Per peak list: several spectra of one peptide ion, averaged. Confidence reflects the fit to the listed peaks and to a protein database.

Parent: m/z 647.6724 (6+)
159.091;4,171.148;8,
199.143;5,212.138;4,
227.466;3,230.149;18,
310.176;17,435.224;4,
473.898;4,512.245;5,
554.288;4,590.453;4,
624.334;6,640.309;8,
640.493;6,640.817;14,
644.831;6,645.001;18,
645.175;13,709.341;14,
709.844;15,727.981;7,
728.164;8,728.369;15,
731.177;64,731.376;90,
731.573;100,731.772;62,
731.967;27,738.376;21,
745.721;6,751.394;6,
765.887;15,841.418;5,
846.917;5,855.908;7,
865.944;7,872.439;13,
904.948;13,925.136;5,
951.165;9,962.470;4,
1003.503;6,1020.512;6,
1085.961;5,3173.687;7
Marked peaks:
310.176  y2+ +YK
624.334  y5+ +GKE
738.376  y6+ +N
640.817  y10++
709.341  y11++ +H
765.887  y12++ +L
865.944  y14++ +TV
230.149  b2+ +TK
435.224  b7++
751.394  b19+++
1020.512  y8-NH3+
212.138  b2-H2O+
644.831  precursor-NH3^6
512.245  int(PREE)
640.309  int(PREEQ)
159.091  imm W
645.001  precursor-NH3^6 13C
645.175  precursor-NH3^6 13C2
709.844  y11++ 13C
Top hit: TKPREEQYNSTYRVVSVLTVLHQDWLNGKEYK - very likely
Mods: none | Elemental formula: C174H270N48O53 | Calculated mass: 3879.9908 Da | Intensity explained: 29% | Stretches of unproven order: T1-K2, P3-Q7, Y8-L18, Q23-L26, G28-E30, Y31-K32

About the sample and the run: For these spectra the fragmentation method was HCD.